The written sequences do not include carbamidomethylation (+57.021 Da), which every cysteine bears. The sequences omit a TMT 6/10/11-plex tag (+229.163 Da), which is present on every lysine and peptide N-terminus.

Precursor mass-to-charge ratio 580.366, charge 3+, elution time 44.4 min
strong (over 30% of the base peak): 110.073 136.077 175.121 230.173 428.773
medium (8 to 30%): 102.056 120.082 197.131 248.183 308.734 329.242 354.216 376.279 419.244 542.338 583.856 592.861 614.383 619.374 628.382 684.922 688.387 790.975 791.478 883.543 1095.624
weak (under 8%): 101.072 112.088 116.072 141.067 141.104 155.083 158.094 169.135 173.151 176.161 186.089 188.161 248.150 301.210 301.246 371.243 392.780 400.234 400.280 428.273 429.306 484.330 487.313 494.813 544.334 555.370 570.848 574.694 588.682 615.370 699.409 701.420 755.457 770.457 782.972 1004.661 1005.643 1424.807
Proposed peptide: GKPDLNTALPVR - 0.99
Molecular formula: C72[13C]8H137N19[15N]2O21
Intensity explained: 47%
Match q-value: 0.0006
Source protein: Methyl-CpG-binding domain protein 3 (Mbd3, Q9Z2D8)
Location: 91-102
Precursor neutral mass: 1738.076 Da
Ion assignments: imm R-NH3 112.088; y1-NH3 158.094; y1 175.121; intact tag 230.173; y3-NH3 354.216; y3 371.243; b4++ 428.773; y4 484.330; b6++ 542.338; y5 555.370; p-NH3+++ 574.694; b7-H2O++ 583.856; b7++ 592.861; b8-H2O++ 619.374; b8++ 628.382; b9++ 684.922; y7 770.457; y8 883.543; y10 1095.624

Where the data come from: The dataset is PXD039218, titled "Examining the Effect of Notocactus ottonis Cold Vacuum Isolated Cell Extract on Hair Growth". The sample: organism: Mus musculus; material: skin; treatment: vehicle (propylene glycol, ethanol, water); time: 1 week; fraction: 4. The digestion used trypsin. Instrument = Q Exactive; fragmentation = HCD.